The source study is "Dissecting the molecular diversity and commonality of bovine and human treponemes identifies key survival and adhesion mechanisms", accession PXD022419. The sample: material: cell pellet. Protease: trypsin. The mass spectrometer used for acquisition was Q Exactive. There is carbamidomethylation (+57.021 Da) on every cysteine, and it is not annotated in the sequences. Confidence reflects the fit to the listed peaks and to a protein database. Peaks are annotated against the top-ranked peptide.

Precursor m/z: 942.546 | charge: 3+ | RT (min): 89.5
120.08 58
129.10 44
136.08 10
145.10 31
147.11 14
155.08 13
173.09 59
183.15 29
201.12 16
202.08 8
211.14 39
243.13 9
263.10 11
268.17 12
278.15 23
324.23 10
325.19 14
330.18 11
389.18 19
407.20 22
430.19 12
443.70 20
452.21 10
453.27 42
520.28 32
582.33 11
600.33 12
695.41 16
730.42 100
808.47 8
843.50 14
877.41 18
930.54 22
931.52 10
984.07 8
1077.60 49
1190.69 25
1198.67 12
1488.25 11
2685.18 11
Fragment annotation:
147.11  y(1) +K
278.15  y(2) +M
407.20  y(3) +E
520.28  y(4) +I
730.42  y(6) +PI
843.50  y(7) +L
930.54  y(8) +S
1077.60  y(9) +F
1190.69  y(10) +I
173.09  b(2) +TA
600.33  b(6)
1198.67  b(11)
129.10  y(1)-18
389.18  y(3)-18
155.08  b(2)-18
268.17  b(3)-18
582.33  b(6)-18
145.10  a(2)
183.15  int LP-28
201.12  int IS
202.08  int SN
211.14  int LP
243.13  int IE
324.23  int LPI
325.19  int PGIG
430.19  int SNLD
453.27  int PIIE
120.08  imm(F)
First choice: TAISNLDILKEPGIGIIFSLPIIEMK (prob. 90%)
PTMs: none; Elemental formula: C131H221N29O37S; Calculated monoisotopic mass: 2824.6024 Da; Explained intensity: 84%; Bonds covered: 12 of 25; Precursor neutral mass: 2824.616 Da